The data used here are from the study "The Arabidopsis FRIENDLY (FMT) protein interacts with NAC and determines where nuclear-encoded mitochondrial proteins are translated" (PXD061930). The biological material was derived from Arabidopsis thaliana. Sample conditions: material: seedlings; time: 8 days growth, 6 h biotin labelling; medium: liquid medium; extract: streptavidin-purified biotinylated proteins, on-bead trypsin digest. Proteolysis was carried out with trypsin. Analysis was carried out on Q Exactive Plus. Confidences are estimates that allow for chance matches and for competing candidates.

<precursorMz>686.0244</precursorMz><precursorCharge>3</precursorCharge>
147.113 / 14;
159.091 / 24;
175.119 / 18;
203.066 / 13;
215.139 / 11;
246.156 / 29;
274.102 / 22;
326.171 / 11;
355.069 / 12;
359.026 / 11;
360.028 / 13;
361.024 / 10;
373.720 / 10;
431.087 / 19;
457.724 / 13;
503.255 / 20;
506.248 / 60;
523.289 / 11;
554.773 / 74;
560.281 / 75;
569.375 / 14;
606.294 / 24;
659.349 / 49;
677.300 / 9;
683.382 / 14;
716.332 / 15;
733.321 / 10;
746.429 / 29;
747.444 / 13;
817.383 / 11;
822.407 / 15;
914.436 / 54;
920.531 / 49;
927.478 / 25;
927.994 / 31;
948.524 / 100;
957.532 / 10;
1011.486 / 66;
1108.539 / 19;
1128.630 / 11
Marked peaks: y6 (716.332), y7 (817.383), y8 (914.436), y8 2+ (457.724), y9 (1011.486), y9 2+ (506.248), y10 (1108.539), y10 2+ (554.773), y17 2+ (927.478), b6 (683.382), b9 (948.524), b10 2+ (523.289), a9 (920.531)
Candidates, best first:
#1 TTPNRLPPAPPPTGSAYRY, probability 90%
Modified residues: none | Calculated monoisotopic mass: 2055.0538 Da | Precursor error: -1.2 ppm | Intensity explained: 49% | Bond coverage: 7 of 18 | Measured neutral mass: 2055.051 Da